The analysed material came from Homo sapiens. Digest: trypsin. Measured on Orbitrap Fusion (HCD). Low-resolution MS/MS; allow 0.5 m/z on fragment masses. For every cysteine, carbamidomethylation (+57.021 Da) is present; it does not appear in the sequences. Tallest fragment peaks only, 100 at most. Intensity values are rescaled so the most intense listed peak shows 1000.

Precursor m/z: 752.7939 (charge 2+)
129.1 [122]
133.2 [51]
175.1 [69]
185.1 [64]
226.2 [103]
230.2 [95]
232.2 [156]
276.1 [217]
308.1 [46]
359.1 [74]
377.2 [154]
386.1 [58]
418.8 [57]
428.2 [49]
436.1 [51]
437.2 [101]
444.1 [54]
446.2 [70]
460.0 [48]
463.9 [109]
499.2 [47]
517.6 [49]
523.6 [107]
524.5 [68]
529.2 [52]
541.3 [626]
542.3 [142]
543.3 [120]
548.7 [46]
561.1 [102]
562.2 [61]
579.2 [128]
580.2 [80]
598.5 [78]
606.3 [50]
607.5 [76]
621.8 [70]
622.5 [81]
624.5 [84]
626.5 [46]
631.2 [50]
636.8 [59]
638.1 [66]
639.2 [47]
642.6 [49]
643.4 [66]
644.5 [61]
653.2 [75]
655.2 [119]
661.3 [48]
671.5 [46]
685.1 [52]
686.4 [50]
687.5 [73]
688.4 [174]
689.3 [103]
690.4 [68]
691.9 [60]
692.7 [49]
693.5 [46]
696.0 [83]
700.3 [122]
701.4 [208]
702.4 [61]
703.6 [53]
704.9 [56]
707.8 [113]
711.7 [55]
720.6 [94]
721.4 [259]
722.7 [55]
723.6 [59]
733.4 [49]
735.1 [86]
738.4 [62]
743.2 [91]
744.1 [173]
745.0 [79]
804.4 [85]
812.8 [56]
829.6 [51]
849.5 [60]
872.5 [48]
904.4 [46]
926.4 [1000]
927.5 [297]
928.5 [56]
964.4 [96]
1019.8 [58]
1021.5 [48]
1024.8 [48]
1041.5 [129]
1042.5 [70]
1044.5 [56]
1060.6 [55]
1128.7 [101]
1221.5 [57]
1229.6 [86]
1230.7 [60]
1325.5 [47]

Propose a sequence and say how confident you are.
{"CDTSDPQCPPDGR": "99%"}

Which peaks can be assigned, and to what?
{"y1": 175.1, "y2": 232.2, "b2": 276.1, "b3-H2O": 359.1, "b3": 377.2, "a4": 436.1, "y4": 444.1, "b4-H2O": 446.2, "y8^2": 463.9, "y5": 541.3, "y5 13C": 542.3, "b5-H2O": 561.1, "b5": 579.2, "y6": 701.4, "y6 13C": 702.4, "prec-H2O^2": 744.1, "b7": 804.4, "y8": 926.4, "y8 13C": 927.5, "b8": 964.4, "y9": 1041.5, "y9 13C": 1042.5, "y10": 1128.7, "y11": 1229.6, "y11 13C": 1230.7}

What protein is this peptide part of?
Pantetheinase (VNN1, O95497), residues 145 to 157.

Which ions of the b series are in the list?
b2, b3, b5, b7 and b8.